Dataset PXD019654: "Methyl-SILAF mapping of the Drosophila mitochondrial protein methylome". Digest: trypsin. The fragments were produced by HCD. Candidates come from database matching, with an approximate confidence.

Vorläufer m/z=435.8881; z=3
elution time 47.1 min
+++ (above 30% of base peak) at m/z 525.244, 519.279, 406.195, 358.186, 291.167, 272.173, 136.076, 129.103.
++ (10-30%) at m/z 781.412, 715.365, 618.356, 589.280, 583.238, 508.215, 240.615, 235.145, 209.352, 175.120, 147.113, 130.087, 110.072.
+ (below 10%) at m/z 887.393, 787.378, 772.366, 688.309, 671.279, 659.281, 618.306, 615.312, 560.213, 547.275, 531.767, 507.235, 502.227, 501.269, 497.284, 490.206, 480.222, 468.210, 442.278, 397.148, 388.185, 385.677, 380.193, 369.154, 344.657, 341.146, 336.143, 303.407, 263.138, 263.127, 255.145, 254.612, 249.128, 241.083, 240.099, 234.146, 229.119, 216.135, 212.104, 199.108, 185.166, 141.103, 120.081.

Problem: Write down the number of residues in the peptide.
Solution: Residue count: 12.

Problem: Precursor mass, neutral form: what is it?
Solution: M = (m/z − 1.00728) × 3 = 1304.642 Da.

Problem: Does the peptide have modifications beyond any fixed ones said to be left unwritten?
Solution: Yes, report deamidation on N9.

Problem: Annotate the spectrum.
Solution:
| m/z | ion |
|---|---|
| 110.072 | immonium H |
| 129.103 | y1-H2O |
| 130.087 | y1-NH3 |
| 136.076 | immonium Y |
| 147.113 | y1 |
| 216.135 | a2 |
| 229.119 | internal IN(+0.98) |
| 234.146 | y2 |
| 235.145 | internal YV-CO |
| 254.612 | b5-NH3^2 |
| 263.127 | b5^2 |
| 263.138 | internal YV |
| 291.167 | y3 |
| 336.143 | b6-NH3^2 |
| 344.657 | b6^2 |
| 385.677 | b7-NH3^2 |
| 388.185 | b4 |
| 397.148 | internal DGSH |
| 406.195 | y4 |
| 501.269 | y5-H2O |
| 507.235 | b5-H2O |
| 508.215 | b5-NH3 |
| 519.279 | y5 |
| 525.244 | b5 |
| 531.767 | y10^2 |
| 589.280 | y11^2 |
| 671.279 | b6-NH3 |
| 688.309 | b6 |
| 781.412 | y7 |
| 787.378 | b7 |

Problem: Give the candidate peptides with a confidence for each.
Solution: KDGSHYVIN(+0.98)GSK - confident

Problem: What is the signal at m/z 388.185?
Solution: The annotation at m/z 388.185 is b4, which stands for the first 4 residues (KDGS), charge 1+.

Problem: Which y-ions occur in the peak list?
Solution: y1, y2, y3, y4, y5, y7, y10 and y11.